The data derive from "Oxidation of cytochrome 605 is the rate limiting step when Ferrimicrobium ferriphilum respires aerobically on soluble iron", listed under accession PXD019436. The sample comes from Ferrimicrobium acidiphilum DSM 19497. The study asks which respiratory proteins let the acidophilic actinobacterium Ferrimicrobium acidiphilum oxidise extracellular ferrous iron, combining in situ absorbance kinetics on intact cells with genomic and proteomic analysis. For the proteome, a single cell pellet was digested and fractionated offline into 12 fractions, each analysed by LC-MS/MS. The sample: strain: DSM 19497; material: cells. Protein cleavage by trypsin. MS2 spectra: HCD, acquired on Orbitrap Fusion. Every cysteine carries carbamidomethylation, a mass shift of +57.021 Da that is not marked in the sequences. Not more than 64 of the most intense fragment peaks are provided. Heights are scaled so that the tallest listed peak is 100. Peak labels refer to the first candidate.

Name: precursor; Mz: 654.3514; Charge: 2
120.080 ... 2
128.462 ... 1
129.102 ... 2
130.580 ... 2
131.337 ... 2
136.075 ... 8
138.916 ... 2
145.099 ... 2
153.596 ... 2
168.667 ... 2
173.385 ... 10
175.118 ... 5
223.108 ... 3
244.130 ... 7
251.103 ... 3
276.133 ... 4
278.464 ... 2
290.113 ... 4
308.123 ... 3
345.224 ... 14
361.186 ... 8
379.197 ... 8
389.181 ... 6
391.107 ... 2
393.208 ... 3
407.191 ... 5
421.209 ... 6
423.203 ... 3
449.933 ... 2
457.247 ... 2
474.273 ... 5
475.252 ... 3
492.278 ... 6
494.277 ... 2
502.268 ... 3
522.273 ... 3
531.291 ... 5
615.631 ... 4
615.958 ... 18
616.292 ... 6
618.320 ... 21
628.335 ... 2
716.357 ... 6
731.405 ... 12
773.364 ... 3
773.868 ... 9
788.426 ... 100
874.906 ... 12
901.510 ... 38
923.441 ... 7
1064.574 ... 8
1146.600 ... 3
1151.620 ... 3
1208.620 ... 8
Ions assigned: 129.10 is a2, 136.08 is immonium Y, 175.12 is y1, 223.11 is int SY-CO, 244.13 is b3, 251.10 is int SY, 290.11 is int GSY-H2O, 308.12 is int GSY, 345.22 is y3, 379.20 is a4, 389.18 is b4-H2O, 407.19 is b4, 421.21 is int GSYI, 502.27 is b5-H2O, 531.29 is y5, 618.32 is y6, 731.41 is y7, 788.43 is y8, 901.51 is y9, 1064.57 is y10, 1208.62 is y12
Rank 1: VGSYIGLSADGIR
Match confidence: very strong, 99%
Modifications: none; Chemical formula: C57H94N16O19; Precursor error: +0.1 ppm; Bond coverage: 9 of 12; Protein match: DAK2 domain protein (FEAC_08070, A0A0D8FVQ9); Residues: 459-471; Protein's organism: Ferrimicrobium acidiphilum; Stretches of unproven order: G2-S3, A9-D10, G11-I12